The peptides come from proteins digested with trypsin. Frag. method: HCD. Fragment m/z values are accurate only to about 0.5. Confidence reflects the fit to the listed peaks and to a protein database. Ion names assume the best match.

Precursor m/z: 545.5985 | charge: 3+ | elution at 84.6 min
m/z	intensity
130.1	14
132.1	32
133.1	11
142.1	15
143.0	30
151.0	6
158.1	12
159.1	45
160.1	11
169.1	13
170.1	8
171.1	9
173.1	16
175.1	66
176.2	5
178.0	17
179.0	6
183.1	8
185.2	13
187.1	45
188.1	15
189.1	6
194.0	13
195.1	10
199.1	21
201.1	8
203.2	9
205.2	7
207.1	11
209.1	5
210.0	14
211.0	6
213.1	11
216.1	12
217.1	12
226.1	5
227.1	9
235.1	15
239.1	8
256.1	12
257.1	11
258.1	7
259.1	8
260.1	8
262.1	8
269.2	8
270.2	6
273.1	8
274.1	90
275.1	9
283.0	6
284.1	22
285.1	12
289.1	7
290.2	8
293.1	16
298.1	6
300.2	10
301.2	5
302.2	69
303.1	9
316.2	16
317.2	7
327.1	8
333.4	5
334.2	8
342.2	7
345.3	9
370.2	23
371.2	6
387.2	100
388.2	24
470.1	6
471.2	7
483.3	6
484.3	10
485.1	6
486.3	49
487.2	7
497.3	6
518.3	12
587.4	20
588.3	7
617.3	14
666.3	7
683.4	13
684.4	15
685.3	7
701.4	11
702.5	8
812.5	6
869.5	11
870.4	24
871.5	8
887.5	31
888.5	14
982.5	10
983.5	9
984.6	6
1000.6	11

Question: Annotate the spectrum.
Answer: y1 175.1; y2 290.2; y3 387.2; y4 486.3; y5 587.4; y6 701.4; y8 887.5; y9 1000.6; b2 302.2; y1-NH3 158.1; y2-NH3 273.1; y3-NH3 370.2; y6-H2O 683.4; y8-NH3 870.4; b2-H2O 284.1; b4-H2O 518.3; b5-H2O 617.3; a2 274.1; imm W 159.1; y3-NH3+i 371.2; y3+i 388.2; y4+i 487.2; y5+i 588.3; y8-NH3+i 871.5; y8+i 888.5

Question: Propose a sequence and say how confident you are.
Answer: DWFSVLGENTVPDR (very strong)